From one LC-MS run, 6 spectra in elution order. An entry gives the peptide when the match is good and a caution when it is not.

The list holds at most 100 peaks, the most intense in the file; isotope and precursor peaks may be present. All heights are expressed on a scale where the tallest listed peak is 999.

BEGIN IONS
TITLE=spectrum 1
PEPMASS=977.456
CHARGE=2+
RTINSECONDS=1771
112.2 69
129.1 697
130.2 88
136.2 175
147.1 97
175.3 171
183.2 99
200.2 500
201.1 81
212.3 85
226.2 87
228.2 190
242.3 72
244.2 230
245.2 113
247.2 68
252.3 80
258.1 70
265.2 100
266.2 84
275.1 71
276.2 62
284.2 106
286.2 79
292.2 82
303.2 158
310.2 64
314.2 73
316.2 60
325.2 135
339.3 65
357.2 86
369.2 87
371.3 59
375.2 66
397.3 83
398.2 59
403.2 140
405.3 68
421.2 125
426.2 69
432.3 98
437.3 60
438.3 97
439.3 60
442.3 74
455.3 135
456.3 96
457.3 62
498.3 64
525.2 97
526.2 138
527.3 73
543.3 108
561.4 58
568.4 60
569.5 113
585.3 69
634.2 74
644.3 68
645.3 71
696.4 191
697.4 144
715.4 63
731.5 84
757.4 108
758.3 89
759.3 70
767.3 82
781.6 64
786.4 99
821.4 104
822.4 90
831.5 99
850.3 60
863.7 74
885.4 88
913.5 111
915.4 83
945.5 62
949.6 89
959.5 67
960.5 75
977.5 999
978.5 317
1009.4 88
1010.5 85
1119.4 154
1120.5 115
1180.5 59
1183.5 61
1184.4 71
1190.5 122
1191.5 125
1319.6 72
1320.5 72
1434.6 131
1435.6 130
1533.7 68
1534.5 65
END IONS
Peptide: NIKVDEAGFEAAM(ox)EEQR with an M+1 precursor
Confidence in the match: 99%
Explained intensity: 16%; Taxon: Escherichia coli
Peak identities:
200.2  a2
228.2  b2
175.3  y1
303.2  y2
455.3  b4
432.3  y3
438.3  b4-NH3
286.2  y2-NH3
863.7  y15++
339.3  b3-NH3
1183.5  y10
437.3  b4-H2O
850.3  y7
561.4  y4

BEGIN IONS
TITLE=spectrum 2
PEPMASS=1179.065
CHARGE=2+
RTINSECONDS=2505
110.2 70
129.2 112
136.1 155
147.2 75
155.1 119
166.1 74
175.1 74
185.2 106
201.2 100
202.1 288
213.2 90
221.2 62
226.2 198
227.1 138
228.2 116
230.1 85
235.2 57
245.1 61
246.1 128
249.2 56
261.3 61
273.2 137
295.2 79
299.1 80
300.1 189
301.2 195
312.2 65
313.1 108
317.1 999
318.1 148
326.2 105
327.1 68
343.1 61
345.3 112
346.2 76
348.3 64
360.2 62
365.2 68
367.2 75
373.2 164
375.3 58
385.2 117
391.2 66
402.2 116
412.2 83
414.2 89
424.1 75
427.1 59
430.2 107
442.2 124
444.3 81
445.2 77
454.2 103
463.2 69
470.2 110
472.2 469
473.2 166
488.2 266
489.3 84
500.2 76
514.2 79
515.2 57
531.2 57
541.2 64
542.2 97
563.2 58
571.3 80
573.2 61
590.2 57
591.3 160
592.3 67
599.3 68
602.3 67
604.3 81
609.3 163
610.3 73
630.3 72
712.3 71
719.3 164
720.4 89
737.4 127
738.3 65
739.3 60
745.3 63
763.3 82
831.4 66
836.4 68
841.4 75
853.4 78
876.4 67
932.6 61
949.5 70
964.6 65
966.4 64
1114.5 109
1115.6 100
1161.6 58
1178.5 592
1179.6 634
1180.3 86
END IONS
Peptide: SNDIPGAFDAANSM(ox)LVQHPEVK with an M+1 precursor
Confidence in the match: 80%
Runners-up: SNDIPGAFDAAN(deam)SM(ox)LVQHPEVK (10%)
The 1 Da shift has two readings: isotope or deamidation.
Taxon: Escherichia coli
Peak identities, taking the likeliest candidate:
317.1  b3
472.2  y4
202.1  b2
300.1  b3-NH3
473.2  y4 iso1
609.3  y5
591.3  y5-H2O
246.1  y2
737.4  y6
402.2  a4
430.2  b4
454.2  y4-H2O
412.2  b4-H2O
299.1  b3-H2O
147.2  y1
610.3  y5 iso1
949.5  y8
110.2  imm(H)
836.4  y7
738.3  y6 iso1
932.6  y8-NH3
375.3  y3

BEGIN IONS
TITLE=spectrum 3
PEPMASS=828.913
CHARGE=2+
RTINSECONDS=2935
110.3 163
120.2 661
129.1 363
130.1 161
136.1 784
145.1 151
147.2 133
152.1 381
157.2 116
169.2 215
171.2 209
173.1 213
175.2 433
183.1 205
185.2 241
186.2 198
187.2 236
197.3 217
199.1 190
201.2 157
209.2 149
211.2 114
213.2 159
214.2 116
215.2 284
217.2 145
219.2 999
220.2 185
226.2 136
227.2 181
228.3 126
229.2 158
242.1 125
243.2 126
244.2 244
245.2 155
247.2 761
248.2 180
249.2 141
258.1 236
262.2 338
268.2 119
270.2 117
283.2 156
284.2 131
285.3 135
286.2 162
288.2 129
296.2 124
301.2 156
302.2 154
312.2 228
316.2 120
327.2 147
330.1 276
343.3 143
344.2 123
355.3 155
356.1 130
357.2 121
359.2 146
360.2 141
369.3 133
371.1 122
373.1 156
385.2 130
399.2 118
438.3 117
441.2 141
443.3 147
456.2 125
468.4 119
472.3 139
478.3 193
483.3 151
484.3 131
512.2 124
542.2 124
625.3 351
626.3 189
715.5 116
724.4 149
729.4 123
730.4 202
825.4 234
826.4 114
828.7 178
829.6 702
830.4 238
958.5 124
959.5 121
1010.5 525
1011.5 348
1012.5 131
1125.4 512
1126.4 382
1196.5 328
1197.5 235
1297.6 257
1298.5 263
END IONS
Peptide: FVITAN(deam)GQTVFSESR
Confidence in the match: 95%
Explained intensity: 34%; Taxon: Escherichia coli
Peak identities:
219.2  a2
247.2  b2
1010.5  y9
1125.4  y10
175.2  y1
1126.4  y10 iso1
625.3  y5
1011.5  y9 iso1
262.2  y2
1196.5  y11
1298.5  y12 iso1
1297.6  y12
244.2  y2-H2O
1197.5  y11 iso1
825.4  y7
478.3  y4
626.3  y5 iso1
229.2  b2-H2O
373.1  y3-H2O
724.4  y6
443.3  b4-H2O
826.4  y7 iso1

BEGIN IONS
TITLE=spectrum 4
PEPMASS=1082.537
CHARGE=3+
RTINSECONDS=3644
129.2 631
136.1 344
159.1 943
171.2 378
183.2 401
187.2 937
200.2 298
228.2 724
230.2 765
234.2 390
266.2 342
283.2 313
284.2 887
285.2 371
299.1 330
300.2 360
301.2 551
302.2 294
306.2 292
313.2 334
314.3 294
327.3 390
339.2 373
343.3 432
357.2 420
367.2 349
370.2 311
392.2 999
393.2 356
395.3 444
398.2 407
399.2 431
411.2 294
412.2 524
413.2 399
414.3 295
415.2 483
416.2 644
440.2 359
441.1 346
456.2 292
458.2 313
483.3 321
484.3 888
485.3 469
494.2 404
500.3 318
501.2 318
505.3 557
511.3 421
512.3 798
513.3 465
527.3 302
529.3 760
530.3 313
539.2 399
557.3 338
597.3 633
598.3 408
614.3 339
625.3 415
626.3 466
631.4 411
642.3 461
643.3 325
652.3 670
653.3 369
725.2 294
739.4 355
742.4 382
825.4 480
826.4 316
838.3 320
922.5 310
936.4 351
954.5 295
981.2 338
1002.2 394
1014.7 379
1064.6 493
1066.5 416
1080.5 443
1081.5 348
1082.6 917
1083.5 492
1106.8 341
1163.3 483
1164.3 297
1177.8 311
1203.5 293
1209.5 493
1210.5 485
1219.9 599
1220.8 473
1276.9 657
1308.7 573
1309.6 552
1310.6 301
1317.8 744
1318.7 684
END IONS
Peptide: DANDTGSTEVQVALLTAQINHLQGHFAEHK with an M+1 precursor
Confidence in the match: 85%
Explained intensity: 22%; Taxon: Escherichia coli
Peak identities:
159.1  a2
187.2  b2
484.3  y4
284.2  y2
1317.8  y11
1318.7  y11 iso1
416.2  b4
129.2  y1-H2O
301.2  b3
825.4  y7
1066.5  y9
631.4  y5
1014.7  y18++
266.2  y2-H2O
826.4  y7 iso1
1177.8  y21++
922.5  y16++
1203.5  y10

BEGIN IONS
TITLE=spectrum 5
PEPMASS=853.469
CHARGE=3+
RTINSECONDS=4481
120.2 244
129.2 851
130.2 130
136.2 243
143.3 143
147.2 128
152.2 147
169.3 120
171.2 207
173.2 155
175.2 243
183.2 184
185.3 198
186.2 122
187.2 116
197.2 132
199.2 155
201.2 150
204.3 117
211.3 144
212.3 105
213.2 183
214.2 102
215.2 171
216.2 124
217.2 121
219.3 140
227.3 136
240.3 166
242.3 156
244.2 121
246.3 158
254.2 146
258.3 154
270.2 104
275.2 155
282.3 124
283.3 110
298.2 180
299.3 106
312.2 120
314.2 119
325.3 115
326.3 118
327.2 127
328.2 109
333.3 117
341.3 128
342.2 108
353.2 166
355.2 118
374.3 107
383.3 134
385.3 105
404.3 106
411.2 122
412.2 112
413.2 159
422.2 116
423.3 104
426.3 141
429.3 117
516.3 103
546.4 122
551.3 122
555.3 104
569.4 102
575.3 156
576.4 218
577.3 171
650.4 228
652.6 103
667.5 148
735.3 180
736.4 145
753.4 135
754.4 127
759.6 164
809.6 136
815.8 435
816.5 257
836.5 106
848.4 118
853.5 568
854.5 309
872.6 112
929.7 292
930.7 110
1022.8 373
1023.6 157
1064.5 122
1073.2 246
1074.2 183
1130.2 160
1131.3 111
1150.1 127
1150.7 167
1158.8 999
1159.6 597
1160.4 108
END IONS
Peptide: LKGNTGENLLALLEGRLDNVVYR with an M+1 precursor
Confidence in the match: 40%
Runners-up: LKGNTGEN(deam)LLALLEGRLDNVVYR (35%); LKGN(deam)TGENLLALLEGRLDNVVYR (10%)
Taxon: Escherichia coli
Peak identities, taking the likeliest candidate:
1158.8  y21++
815.8  y22+++ or y14++
1022.8  y18++
929.7  y16++
1073.2  y19++
136.2  imm(Y)
175.2  y1
650.4  y5
759.6  y13++
1130.2  y20++
413.2  b4
242.3  b2
667.5  y11++
872.6  y15++

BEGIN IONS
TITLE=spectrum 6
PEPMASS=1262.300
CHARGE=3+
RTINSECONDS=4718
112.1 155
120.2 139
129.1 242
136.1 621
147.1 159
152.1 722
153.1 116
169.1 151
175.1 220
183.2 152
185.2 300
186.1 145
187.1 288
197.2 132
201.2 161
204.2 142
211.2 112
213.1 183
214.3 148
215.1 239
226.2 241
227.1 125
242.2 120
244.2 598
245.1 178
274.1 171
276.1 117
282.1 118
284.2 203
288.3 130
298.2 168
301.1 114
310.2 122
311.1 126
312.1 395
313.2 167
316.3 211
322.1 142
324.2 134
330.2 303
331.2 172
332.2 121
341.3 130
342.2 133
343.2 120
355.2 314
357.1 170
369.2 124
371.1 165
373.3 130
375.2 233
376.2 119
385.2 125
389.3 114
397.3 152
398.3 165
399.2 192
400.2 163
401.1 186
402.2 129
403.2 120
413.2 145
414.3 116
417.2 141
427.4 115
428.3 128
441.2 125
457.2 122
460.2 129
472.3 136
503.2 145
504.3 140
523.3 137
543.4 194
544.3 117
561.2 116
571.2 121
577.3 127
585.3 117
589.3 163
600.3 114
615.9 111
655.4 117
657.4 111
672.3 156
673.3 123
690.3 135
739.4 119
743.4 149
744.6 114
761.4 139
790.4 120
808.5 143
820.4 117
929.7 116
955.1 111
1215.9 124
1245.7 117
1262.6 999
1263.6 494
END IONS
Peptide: DVTTGDTLC(cam)DPDAPIILERM(ox)EFPEPVISIAVEPK with an M+1 precursor
Confidence in the match: 90%
Explained intensity: 22%; Taxon: Escherichia coli
Peak identities:
244.2  y2
187.1  a2
129.1  y1-H2O
226.2  y2-H2O
215.1  b2
316.3  b3
543.4  y5
399.2  b4-H2O
298.2  b3-H2O
589.3  b6
147.1  y1
672.3  b7-H2O
743.4  y7
417.2  b4
120.2  imm(F)
472.3  y4
690.3  b7
288.3  a3
373.3  y3
571.2  b6-H2O

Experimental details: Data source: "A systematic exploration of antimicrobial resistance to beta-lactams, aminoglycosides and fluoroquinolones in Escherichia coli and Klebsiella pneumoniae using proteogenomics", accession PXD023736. The analysed material came from Escherichia coli. Overnight Mueller-Hinton II broth cultures pelleted; lysis in deoxycholate buffer with heat and sonication, reduction, alkylation, acetone precipitation, trypsin digestion; nano-LC C18 90-min gradient, Orbitrap Fusion Lumos DDA, HCD with ion trap MS/MS. Digestion: trypsin. Fragmentation: HCD; instrument: Orbitrap Fusion Lumos. Fragment tolerance: 0.5 m/z.